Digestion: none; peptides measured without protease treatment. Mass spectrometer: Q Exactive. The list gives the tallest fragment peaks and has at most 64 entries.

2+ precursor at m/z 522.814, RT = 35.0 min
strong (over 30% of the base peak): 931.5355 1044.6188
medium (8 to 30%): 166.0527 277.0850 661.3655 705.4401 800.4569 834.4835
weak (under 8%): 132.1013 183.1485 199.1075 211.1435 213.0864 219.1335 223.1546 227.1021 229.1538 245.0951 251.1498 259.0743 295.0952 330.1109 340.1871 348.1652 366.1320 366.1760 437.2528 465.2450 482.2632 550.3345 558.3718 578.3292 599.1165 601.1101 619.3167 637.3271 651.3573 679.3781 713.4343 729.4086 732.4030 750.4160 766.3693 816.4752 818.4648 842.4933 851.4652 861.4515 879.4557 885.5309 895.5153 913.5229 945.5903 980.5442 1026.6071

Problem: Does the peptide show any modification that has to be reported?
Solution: No, none.

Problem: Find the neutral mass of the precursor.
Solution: The calculation (m/z − 1.00728) × 2 returns 1043.613 Da.

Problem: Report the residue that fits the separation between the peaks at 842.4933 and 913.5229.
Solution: The spacing comes out at 71.0296. That corresponds to alanine (A), residue mass 71.0371.

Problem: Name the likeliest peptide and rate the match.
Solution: LPEFARKAL, firm, 99%

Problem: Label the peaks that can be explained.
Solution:
132.1013,y1
183.1485,a2
199.1075,int. PE-28
211.1435,b2
227.1021,int. PE
340.1871,b3
558.3718,y5
705.4401,y6
729.4086,int. PEFARK
816.4752,y7-18
834.4835,y7
842.4933,b7
885.5309,a8
895.5153,b8-18
913.5229,b8
931.5355,y8
1044.6188,precursor

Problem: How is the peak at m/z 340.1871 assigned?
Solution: The peak at m/z 340.1871 is b3: the first 3 residues (LPE), charge 1+.

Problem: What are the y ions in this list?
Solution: y1, y5, y6, y7 and y8.

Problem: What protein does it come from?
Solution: Spermidine synthase (SRM, P19623), residues 290 to 298.